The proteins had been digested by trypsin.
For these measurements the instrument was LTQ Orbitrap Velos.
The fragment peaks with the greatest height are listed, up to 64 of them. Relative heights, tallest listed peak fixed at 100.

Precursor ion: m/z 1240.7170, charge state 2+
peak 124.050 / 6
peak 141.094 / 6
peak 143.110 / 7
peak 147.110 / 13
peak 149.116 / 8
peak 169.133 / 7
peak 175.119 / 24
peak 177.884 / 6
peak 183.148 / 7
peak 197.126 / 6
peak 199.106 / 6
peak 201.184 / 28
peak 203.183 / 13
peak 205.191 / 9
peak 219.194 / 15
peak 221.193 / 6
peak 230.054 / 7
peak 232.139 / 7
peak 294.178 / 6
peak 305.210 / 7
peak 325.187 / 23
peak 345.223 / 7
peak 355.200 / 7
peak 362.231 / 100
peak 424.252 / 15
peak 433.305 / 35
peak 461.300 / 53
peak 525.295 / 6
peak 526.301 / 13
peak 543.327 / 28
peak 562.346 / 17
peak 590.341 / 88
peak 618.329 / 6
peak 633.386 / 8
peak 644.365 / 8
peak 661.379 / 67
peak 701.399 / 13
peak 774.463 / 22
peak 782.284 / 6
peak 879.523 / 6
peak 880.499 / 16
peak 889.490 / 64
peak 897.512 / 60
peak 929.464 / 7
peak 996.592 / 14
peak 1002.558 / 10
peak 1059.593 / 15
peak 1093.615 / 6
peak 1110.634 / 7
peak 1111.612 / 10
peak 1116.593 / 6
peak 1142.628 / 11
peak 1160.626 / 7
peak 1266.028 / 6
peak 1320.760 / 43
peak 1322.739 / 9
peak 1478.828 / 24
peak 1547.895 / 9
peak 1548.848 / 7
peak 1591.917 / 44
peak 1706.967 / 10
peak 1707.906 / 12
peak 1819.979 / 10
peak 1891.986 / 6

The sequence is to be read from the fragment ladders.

The precursor at m/z 1240.7170, charge 2+, has a neutral mass of 2479.419 Da.

In the y series, reading runs from the C-terminus and begins at water plus a proton (19.018):
y1 175.119: +156.101 = R
y2 232.139: +57.020 = G
y3 345.223: +113.084 = L/I
y5 543.327: +198.104 = a mass that would fit P + T
y6 644.365: +101.038 = T
y7 701.399: +57.034 = G
y9 897.512: +196.113 = a mass that would fit P + V
y10 996.592: +99.080 = V
y11 1110.634: +114.042 = N
y13 1320.760: +210.126 = a mass that would fit L/I + P
y15 1478.828: +158.068 = a mass that would fit A + S, or G + T
y16 1591.917: +113.089 = L/I
Subtract the last y ion from the whole peptide (MH+): 888.51 = residues left unassigned

b fragments, read from the N-terminus, starting with one proton (1.007):
b1 362.231: +361.224 = G with the terminal +304.21
b2 461.300: +99.069 = V
b3 590.341: +129.041 = E
b4 661.379: +71.038 = A
b5 774.463: +113.084 = L/I
b6 889.490: +115.027 = D
b7 1002.558: +113.068 = L/I
b8 1059.593: +57.035 = G
b9 1160.626: +101.033 = T

Partial sequence: [+304.2054]-GVEALDLGT<210.126>NV<196.113>GT<198.104>LGR. Read L as L or I.

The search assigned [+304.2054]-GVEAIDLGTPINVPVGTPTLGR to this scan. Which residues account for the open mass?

210.126 = PI (calculated 210.137)
196.113 = PV (calculated 196.121)
198.104 = PT (calculated 198.100)
Whole peptide: calculated 2479.395 Da, measured 2479.419.

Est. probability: 90%
Peak assignments:
175.119 y1+
232.139 y2+
345.223 y3+
543.327 y5+
644.365 y6+
701.399 y7+
897.512 y9+
996.592 y10+
1110.634 y11+
1320.760 y13+
1478.828 y15+
1591.917 y16+
1706.967 y17+
362.231 b1+
461.300 b2+
590.341 b3+
661.379 b4+
774.463 b5+
889.490 b6+
1002.558 b7+
1059.593 b8+
1160.626 b9+
526.301 y5-NH3+
880.499 y9-NH3+
1093.615 y11-NH3+
1142.628 b9-H2O+
1819.979 b16-NH3+
433.305 a2+
562.346 a3+
633.386 a4+
169.133 int. VP-CO
197.126 int. VP
199.106 int. TP
325.187 int. PIN
424.252 int. PINV
305.210 tag ion